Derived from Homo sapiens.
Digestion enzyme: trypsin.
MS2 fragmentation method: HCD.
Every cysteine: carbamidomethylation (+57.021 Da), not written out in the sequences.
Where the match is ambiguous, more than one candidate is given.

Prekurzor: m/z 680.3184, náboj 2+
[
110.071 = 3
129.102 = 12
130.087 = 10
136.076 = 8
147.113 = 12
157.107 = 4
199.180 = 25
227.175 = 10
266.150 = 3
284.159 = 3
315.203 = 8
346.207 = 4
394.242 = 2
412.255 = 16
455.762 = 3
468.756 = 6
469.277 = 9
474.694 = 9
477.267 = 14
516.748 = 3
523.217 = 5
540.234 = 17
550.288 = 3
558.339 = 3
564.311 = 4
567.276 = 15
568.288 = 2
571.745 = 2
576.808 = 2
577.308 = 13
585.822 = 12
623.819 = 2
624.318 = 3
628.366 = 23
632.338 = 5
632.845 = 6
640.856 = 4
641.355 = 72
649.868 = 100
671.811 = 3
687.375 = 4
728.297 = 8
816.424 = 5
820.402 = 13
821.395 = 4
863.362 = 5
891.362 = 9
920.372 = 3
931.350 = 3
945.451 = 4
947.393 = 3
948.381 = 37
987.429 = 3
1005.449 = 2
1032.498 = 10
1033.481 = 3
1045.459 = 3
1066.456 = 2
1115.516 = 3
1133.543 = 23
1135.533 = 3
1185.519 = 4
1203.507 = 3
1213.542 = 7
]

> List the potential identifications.
RHMDGMYGPPAK
Confidence: confident, 99%
Could also be: nothing close

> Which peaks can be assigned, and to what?
110.071 (imm. H); 129.102 (y1-H2O); 130.087 (y1-NH3); 136.076 (imm. Y); 147.113 (y1); 266.150 (internal PPA); 315.203 (y3); 394.242 (y4-H2O); 412.255 (y4); 469.277 (y5); 474.694 (b8++); 523.217 (b9++); 540.234 (b4); 571.745 (b10++); 632.338 (y6); 671.811 (parent-NH3++); 728.297 (b6); 820.402 (y8); 863.362 (a7); 891.362 (b7); 931.350 (b8-NH3); 948.381 (b8); 1185.519 (y11-H2O)
Probably co-isolated: LITSEEERSPAK (2+), giving 227.175 (b2); 558.339 (y5); 687.375 (y6); 816.424 (y7); 1032.498 (y9); 1133.543 (y10)